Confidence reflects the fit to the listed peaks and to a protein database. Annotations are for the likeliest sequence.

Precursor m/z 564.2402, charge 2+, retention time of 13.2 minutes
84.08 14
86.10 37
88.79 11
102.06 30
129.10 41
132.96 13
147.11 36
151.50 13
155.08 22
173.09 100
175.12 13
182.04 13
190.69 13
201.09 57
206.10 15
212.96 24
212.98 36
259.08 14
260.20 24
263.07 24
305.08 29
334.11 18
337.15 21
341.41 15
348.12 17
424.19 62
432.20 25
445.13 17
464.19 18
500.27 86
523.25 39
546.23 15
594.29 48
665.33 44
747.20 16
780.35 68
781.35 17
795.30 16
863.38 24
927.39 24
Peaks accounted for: 173.09: a2 | 780.35: y8 | 424.19: y4 | 201.09: b2 | 594.29: y6 | 665.33: y7 | 129.10: y1-18 | 523.25: y5 | 147.11: y1 | 102.06: imm. E | 432.20: y9-64(2+) | 927.39: y9 | 263.07: internal M[+15.9949]D | 337.15: y3 | 334.11: internal M[+15.9949]DA | 464.19: y9(2+) | 445.13: b4-18 | 348.12: b3 | 84.08: imm. K-17
Proposed peptide: AEM[+15.9949]DAAVSSCK
Estimated probability: 0.99
Modifications: oxidation on M3 | Elemental formula: C43H74N12O19S2 | Monoisotopic mass: 1126.4635 Da | Mass error: +2.1 ppm | Intensity explained: 60% | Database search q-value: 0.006 | Neutral mass: 1126.466 Da

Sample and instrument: The sample was prepared from Bos taurus. Protein digestion was performed with trypsin. The instrument used was Q Exactive HF.